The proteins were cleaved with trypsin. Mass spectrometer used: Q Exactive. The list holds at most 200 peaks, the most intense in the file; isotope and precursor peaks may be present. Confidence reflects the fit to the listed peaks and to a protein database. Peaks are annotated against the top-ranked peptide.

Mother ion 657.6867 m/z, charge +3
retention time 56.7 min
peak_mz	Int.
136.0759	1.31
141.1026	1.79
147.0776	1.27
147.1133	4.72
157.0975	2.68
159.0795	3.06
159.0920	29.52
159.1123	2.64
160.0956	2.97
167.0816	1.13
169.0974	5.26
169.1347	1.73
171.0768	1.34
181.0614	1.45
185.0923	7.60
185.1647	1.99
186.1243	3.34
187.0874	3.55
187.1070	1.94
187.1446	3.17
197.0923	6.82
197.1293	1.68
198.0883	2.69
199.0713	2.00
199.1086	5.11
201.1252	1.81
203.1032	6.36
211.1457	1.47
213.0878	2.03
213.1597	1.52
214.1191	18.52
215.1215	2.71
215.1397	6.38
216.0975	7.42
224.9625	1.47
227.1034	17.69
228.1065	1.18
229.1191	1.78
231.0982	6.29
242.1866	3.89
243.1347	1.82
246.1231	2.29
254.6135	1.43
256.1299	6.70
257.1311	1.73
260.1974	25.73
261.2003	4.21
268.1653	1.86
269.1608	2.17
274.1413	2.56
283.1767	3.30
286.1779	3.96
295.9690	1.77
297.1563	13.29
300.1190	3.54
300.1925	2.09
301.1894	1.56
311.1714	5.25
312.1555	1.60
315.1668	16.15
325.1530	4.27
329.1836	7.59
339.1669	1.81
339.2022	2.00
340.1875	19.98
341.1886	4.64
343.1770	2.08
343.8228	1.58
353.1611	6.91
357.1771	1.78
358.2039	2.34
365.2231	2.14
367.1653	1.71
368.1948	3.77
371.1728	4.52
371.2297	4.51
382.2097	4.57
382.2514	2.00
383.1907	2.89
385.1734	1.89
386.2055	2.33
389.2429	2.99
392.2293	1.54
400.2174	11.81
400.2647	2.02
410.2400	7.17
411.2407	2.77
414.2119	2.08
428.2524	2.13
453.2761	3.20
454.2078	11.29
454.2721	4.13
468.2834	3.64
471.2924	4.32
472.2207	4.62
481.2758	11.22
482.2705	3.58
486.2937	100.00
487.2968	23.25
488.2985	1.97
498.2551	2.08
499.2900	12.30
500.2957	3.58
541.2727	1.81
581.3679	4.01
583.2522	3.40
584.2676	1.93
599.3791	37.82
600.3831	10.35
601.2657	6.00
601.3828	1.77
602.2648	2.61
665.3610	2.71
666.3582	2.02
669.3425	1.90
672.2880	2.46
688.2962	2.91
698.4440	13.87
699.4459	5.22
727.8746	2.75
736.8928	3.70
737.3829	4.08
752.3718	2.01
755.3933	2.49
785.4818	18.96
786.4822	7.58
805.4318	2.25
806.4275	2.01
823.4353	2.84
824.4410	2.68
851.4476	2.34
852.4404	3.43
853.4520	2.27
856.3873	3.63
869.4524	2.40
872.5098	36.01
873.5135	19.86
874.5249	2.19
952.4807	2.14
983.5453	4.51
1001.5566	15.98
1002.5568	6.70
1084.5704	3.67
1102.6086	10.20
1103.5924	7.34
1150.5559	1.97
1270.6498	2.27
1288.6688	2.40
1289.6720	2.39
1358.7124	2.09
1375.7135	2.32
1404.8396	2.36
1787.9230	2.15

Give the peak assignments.
y1 = 147.11, y2 = 260.20, y3 = 389.24, y4 = 486.29, y5 = 599.38, y5(2+) = 300.19, y6 = 698.44, y7 = 785.48, y8 = 872.51, y9 = 1001.56, y10 = 1102.61, y11 = 1288.67, y12 = 1375.71, y13(2+) = 736.89, b2 = 214.12, b3 = 315.17, b4 = 428.25, b5 = 499.29, b8 = 869.45, y2-H2O = 242.19, y3-H2O = 371.23, y4-H2O = 468.28, y5-H2O = 581.37, y9-H2O = 983.55, y13-H2O(2+) = 727.87, b2-NH3 = 197.09, b3-H2O = 297.16, b4-H2O = 410.24, b5-H2O = 481.28, b7-H2O = 665.36, b8-H2O = 851.45, b9-H2O = 952.48, a2 = 186.12, a5 = 471.29, internal AP-CO = 141.10, internal PS-CO = 157.10, internal SV-CO = 159.11, internal PS-H2O = 167.08, internal AP = 169.10, internal PS = 185.09, internal VL-CO = 185.16, internal SV = 187.11, internal TL-CO = 187.14, internal TL-H2O = 197.13, internal NT-H2O = 198.09, internal PE-CO = 199.11, internal TE-CO = 203.10, internal LP = 211.15, internal TE-H2O = 213.09, internal VL = 213.16, internal TL = 215.14, internal NT = 216.10, internal PE = 227.10, internal TE = 231.10, internal EL = 243.13, internal APS = 256.13, internal TLA-H2O = 268.17, internal SSV = 274.14, internal TLA = 286.18, internal NTL-H2O = 311.17, internal NTL = 329.18, internal LPE = 340.19, internal PSW-H2O = 353.16, internal PSW = 371.17, internal NTLA = 400.22, internal PSWT = 472.22, internal PSWTE = 601.27, internal PSWTES = 688.30, imm. W = 159.09, imm. W isotope = 160.10, b2 isotope = 215.12, internal PE isotope = 228.11, internal APS isotope = 257.13, y2 isotope = 261.20, internal LPE isotope = 341.19, b4-H2O isotope = 411.24, y4 isotope = 487.30, y4 2nd isotope = 488.30, b5 isotope = 500.30, y5 isotope = 600.38, y5 2nd isotope = 601.38, internal PSWTE isotope = 602.26, b7-H2O isotope = 666.36, y6 isotope = 699.45, y7 isotope = 786.48, y8 isotope = 873.51, y9 isotope = 1002.56, y11 isotope = 1289.67

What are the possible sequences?
  VNTLAPSWTESSVLPELK (prob. 99%)

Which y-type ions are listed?
y1, y2, y3, y4, y5, y6, y7, y8, y9, y10, y11, y12 and y13.